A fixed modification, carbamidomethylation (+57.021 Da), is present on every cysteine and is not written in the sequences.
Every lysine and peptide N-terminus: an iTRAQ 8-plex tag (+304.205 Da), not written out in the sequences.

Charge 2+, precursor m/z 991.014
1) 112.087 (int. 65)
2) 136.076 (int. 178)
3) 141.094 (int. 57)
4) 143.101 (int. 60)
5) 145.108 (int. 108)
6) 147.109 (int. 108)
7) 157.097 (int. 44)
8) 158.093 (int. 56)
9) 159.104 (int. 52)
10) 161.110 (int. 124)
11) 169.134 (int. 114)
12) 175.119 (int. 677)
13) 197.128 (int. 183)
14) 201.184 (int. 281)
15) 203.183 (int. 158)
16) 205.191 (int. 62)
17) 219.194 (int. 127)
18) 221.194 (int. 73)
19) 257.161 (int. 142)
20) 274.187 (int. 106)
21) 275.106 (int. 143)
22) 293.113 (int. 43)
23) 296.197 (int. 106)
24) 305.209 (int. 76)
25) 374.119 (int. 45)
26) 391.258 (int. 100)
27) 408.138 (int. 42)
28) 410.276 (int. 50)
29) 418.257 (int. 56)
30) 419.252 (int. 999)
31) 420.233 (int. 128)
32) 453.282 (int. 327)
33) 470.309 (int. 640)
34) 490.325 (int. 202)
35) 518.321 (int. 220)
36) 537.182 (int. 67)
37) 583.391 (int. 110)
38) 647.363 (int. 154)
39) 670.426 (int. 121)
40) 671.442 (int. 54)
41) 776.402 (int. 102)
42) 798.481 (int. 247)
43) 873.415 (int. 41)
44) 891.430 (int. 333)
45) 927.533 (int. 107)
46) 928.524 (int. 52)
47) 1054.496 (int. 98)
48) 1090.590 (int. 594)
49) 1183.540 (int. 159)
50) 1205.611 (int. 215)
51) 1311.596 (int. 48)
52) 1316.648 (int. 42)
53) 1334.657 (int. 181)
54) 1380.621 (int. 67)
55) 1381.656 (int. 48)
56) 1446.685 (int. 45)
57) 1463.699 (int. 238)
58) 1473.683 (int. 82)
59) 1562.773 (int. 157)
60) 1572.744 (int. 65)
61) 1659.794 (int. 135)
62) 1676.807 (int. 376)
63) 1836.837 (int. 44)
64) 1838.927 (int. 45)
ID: NVEEDYEQSIPVVR
Assignment confidence: confident
Modifications: only the fixed ones; Molecular formula: C79[13C]7H137N22[15N]O30; Share of listed intensity explained: 74%; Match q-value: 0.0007; Source protein: Uncharacterized protein (PHATRDRAFT_38494, B7G613); Position in protein: 182-195; Observed mass: 1980.013 Da; Stretches of unproven order: P11-V12
Interpreted peaks: 175.119 (y1 +R) | 274.187 (y2 +V) | 470.309 (y4 +PV) | 583.391 (y5 +I) | 670.426 (y6 +S) | 798.481 (y7 +Q) | 927.533 (y8 +E) | 1090.590 (y9 +Y) | 1205.611 (y10 +D) | 1334.657 (y11 +E) | 1463.699 (y12 +E) | 1562.773 (y13 +V) | 419.252 (b1 +N) | 518.321 (b2 +V) | 647.363 (b3 +E) | 776.402 (b4 +E) | 891.430 (b5 +D) | 1054.496 (b6 +Y) | 1183.540 (b7 +E) | 1311.596 (b8 +Q) | 158.093 (y1-NH3) | 257.161 (y2-NH3) | 453.282 (y4-NH3) | 1316.648 (y11-H2O) | 1446.685 (y12-NH3) | 873.415 (b5-H2O) | 1380.621 (b9-H2O) | 391.258 (a1) | 490.325 (a2) | 169.134 (internal-PV-CO) | 197.128 (internal-PV) | 293.113 (internal-YE) | 296.197 (internal-PVV) | 374.119 (internal-EED) | 408.138 (internal-EDY) | 537.182 (internal-EEDY) | 112.087 (immonium R-NH3) | 136.076 (immonium Y)

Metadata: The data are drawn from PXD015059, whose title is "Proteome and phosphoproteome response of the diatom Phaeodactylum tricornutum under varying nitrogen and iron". The sample analysed here came from Phaeodactylum tricornutum. Conditions of this sample: material: cells. Enzyme used for proteolysis: trypsin. Spectrometer: LTQ Orbitrap Velos.